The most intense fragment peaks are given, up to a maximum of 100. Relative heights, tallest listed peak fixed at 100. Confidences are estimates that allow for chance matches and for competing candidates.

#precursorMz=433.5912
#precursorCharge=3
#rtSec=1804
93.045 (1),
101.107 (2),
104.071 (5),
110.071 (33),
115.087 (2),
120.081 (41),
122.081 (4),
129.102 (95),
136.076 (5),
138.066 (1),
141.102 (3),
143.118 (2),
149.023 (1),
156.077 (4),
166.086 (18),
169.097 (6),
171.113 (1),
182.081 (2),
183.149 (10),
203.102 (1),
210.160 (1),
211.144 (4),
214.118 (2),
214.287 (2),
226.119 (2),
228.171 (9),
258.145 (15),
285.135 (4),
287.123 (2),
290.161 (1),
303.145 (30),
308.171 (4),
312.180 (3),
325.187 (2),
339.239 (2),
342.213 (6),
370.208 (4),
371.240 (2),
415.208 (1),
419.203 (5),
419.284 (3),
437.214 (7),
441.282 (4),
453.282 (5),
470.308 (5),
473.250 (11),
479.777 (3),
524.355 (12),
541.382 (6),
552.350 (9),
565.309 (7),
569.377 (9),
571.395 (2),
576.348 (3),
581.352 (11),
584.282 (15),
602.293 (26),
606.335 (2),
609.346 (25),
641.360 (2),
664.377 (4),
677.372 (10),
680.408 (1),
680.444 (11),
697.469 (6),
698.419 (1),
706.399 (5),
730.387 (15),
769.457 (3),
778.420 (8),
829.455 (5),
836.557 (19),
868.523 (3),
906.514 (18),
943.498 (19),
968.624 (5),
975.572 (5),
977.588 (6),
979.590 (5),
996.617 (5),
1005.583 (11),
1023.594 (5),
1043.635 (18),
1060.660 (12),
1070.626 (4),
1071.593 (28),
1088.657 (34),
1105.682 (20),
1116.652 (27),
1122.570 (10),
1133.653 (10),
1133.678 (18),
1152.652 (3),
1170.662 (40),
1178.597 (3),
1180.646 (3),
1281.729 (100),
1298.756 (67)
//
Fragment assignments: 166.086: y1 +F; 303.145: y2 +H; 473.250: y4 +GI; 602.293: y5 +E; 730.387: y6 +K; 829.455: y7 +V; 943.498: y8 +N; 1071.593: y9 +K; 1170.662: y10 +V; 228.171: b2 +KV; 470.308: b4 +KN; 569.377: b5 +V; 697.469: b6 +K; 996.617: b9 +EGI; 1133.678: b10 +H; 285.135: y2-H2O; 584.282: y5-H2O; 1152.652: y10-H2O; 210.160: b2-H2O; 211.144: b2-NH3; 339.239: b3-NH3; 453.282: b4-NH3; 552.350: b5-NH3; 680.444: b6-NH3; 979.590: b9-NH3; 1116.652: b10-NH3; 101.107: a1; 541.382: a5; 968.624: a9; 1105.682: a10; 1298.756: p; 308.171: int. GIH; 342.213: int. VKN; 437.214: int. EGIH; 441.282: int. VKNV; 110.071: immonium H; 120.081: immonium F
Matches: {"KVKNVKEGIHF": "99%"}
Precursor error: +0.9 ppm
Bond coverage: 9 of 10
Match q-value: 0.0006
Precursor neutral mass: 1297.752 Da
Order not fixed by the main ion series: G8-I9

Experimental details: The study covers Homo sapiens and Human immunodeficiency virus 1. Conditions of this sample: strain: CD4.221-C*12:02; material: B lymphoblastoid cells; treatment: HIV-1 NL4-3 PolV472A infection; genotype: virus Pol V472A mutant; time: 3 days post infection; extract: HLA class I peptides (W6/32 immunoprecipitation); fraction: odd fraction pool. No protease step here; the peptides were measured undigested. Instrument | Q Exactive HF.